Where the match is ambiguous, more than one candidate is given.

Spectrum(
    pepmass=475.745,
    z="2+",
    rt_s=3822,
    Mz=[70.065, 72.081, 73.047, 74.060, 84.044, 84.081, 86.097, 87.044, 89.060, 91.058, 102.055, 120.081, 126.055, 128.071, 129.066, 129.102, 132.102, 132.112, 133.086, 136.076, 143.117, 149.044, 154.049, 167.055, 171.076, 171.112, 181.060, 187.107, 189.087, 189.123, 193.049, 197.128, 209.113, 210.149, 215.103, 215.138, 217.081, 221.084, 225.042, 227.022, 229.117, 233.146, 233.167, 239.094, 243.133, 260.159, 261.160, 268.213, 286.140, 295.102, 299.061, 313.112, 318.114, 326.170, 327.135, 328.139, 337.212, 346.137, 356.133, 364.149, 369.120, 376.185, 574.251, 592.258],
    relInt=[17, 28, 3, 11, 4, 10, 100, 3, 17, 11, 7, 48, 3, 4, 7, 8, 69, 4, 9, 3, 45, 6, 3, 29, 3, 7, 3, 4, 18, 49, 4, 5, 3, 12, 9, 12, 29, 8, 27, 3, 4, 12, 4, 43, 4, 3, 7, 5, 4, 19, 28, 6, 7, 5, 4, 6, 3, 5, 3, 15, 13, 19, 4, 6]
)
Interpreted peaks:
  132.10 y1 +L
  189.12 y2 +G
  260.16 y3 +A
  217.08 b2 +SE
  364.15 b3 +F
  592.26 b5 +LD
  171.11 y2-18
  346.14 b3-18
  574.25 b5-18
  189.09 a2
  129.07 internal-AG
  187.11 internal-DV-28
  215.10 internal-DV
  229.12 internal-LD
  261.16 internal-FL
  286.14 internal-DVA
  376.19 internal-FLD
  72.08 immonium V
  84.04 immonium E-18
  86.10 immonium L/I
  102.06 immonium E
  120.08 immonium F
Suggested sequence: SEFLDVAGL
Assignment confidence: 0.99
Calculated monoisotopic mass: 949.4757 Da
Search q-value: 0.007
Protein: E3 ubiquitin-protein ligase UBR4 (UBR4, Q5T4S7)
Organism: Homo sapiens
Residues the ladder does not order: S1-E2, L4-D5

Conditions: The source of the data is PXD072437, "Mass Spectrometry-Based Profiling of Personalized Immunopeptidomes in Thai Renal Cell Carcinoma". Sample species: Homo sapiens. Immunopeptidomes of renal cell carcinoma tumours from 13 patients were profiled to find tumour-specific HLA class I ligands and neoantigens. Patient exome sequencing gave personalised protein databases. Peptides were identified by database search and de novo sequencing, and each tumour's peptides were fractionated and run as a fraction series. Conditions of this sample: material: kidney tumour tissue; clinical group: renal cell carcinoma; extract: HLA class I immunopeptides (W6/32 immunoprecipitation); fraction: 7. There was no protease digestion in this experiment. Data acquired on Q Exactive HF.